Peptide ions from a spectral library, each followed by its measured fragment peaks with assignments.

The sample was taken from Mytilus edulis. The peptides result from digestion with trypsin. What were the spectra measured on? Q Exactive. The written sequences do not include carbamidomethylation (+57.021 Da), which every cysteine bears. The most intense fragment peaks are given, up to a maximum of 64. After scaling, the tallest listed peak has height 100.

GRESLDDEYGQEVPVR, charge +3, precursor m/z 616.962
129.10 28
130.09 8
136.07 72 Y immonium
147.11 18
159.09 4
169.13 10 int(VP-CO)
173.13 4 int(SL-CO)
175.12 31 y1+
183.11 4 int(SL-H2O)
186.09 11 int(GQ)
186.12 11 y3++
189.09 9 int(ES-CO)
197.13 5 int(VP)
199.11 4
201.12 19 int(SL)
213.09 9
215.10 5
217.08 8 int(ES)
221.09 9 int(YG)
226.12 5
226.15 8
229.12 30 int(LD)
240.10 5 int(QE-H2O)
241.08 9
242.15 5
244.16 48
245.07 5 int(DE)
258.11 7 int(QE)
261.15 5
286.14 4
302.69 8
328.18 15
354.21 20 y3-NH3+
355.20 9 y6-H2O++
371.24 63 y3+
431.26 5
440.28 9
470.31 54 y4+
487.30 16
599.35 63 y5+
600.36 11
656.32 5
658.31 34 b6+
671.37 42
675.33 12
701.35 5
710.37 9 y6-NH3+
727.41 26 y6+
767.40 25 y7-NH3+
773.34 87 b7+
784.43 85 y7+
834.43 45
835.43 17
874.38 22 a8+
902.38 100 b8+
905.47 33
947.50 18 y8+
948.48 8
1037.45 12 a9+
1038.47 6
1065.44 14 b9+
1119.56 5
1120.56 5
1122.46 18 b10+
Conf.: 0.99